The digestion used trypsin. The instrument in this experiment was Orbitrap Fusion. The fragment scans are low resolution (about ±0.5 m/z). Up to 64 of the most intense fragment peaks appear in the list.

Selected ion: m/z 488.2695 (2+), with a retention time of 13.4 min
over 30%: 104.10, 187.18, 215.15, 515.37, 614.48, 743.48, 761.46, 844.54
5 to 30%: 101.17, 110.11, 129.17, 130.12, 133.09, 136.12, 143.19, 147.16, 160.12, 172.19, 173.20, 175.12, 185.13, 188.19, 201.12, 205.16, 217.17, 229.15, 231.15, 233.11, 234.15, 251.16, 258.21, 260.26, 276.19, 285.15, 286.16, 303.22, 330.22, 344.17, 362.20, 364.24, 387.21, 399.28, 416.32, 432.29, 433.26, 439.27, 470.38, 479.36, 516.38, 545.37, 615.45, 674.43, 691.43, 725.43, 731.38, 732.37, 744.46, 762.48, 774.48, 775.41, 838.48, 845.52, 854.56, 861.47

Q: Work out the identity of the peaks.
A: 175.12 (y1 +R) | 303.22 (y2 +Q) | 416.32 (y3 +L) | 515.37 (y4 +V) | 258.21 (y4 2+) | 614.48 (y5 +V) | 743.48 (y6 +E) | 844.54 (y7 +T) | 233.11 (b2 +MT) | 362.20 (b3 +E) | 285.15 (y2-H2O) | 399.28 (y3-NH3) | 725.43 (y6-H2O) | 215.15 (b2-H2O) | 344.17 (b3-H2O) | 205.16 (a2) | 479.36 (p-H2O 2+) | 516.38 (y4 13C) | 615.45 (y5 13C) | 744.46 (y6 13C) | 845.52 (y7 13C)

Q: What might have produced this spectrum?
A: MTEVVLQR
Certainty: confident

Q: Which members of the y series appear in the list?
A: y1, y2, y3, y4, y5, y6 and y7.

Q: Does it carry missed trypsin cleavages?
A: No.

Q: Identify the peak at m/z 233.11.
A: That peak, m/z 233.11, is b2: the first 2 residues (MT), charge 1+.